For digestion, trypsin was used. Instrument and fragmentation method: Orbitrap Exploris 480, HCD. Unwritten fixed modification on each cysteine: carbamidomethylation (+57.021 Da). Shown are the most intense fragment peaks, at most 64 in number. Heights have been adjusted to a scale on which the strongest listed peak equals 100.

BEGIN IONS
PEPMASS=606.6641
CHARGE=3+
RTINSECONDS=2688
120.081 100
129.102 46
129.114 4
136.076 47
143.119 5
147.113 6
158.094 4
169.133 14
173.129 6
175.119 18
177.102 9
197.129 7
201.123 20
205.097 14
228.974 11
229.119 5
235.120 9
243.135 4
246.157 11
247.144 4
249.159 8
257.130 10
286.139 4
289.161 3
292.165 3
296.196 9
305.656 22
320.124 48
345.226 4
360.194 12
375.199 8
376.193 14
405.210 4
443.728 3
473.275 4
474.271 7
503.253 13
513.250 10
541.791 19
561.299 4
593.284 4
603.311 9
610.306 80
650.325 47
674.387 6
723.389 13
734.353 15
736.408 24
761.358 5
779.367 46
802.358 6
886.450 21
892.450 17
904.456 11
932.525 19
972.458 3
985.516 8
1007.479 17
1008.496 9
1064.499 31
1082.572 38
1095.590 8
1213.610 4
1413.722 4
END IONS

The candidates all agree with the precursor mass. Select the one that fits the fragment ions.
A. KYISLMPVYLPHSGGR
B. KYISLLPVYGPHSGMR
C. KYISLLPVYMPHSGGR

KYISLMPVYLPHSGGR, listed as A. Looking at matched b and y ions, we get 19 for A, 4 for B and 10 for C.

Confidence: very strong, 99%
Annotated peaks: 175.12 -> y1; 289.16 -> y3; 376.19 -> y4; 513.25 -> y5; 257.13 -> y5^2; 610.31 -> y6; 305.66 -> y6^2; 723.39 -> y7; 886.45 -> y8; 443.73 -> y8^2; 985.52 -> y9; 1082.57 -> y10; 541.79 -> y10^2; 1213.61 -> y11; 1413.72 -> y13; 292.17 -> b2; 736.41 -> b6; 932.53 -> b8; 1095.59 -> b9; 158.09 -> y1-17; 593.28 -> y6-17; 474.27 -> b4-18; 360.19 -> b6-17^2; 473.28 -> int(PVYL); 129.11 -> Imm-R; 136.08 -> Imm-Y